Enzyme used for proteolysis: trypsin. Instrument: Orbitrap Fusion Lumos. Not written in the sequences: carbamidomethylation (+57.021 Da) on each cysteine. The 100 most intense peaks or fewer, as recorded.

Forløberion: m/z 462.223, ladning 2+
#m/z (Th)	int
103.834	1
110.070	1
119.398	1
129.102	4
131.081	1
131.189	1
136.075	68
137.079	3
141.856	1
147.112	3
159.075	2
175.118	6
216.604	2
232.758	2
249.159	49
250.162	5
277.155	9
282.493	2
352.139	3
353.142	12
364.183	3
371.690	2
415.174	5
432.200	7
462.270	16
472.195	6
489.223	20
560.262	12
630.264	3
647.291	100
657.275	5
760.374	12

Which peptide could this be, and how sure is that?
1. YLSAGPCR (very high, 99%)

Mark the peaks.
131.081,internal SA-CO
136.075,imm Y
137.079,imm Y 13C
159.075,internal SA
175.118,y1
249.159,a2
250.162,a2 13C
277.155,b2
364.183,b3
371.690,y7-H2O²⁺
415.174,y3-NH3
432.200,y3
472.195,y4-NH3
489.223,y4
560.262,y5
630.264,y6-NH3
647.291,y6
760.374,y7

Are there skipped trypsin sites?
Zero missed sites.

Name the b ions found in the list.
b2 and b3.

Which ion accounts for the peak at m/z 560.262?
Assignment for m/z 560.262: y5, i.e. the last 5 residues (AGPCR), charge 1+.

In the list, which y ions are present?
y1, y3, y4, y5, y6 and y7.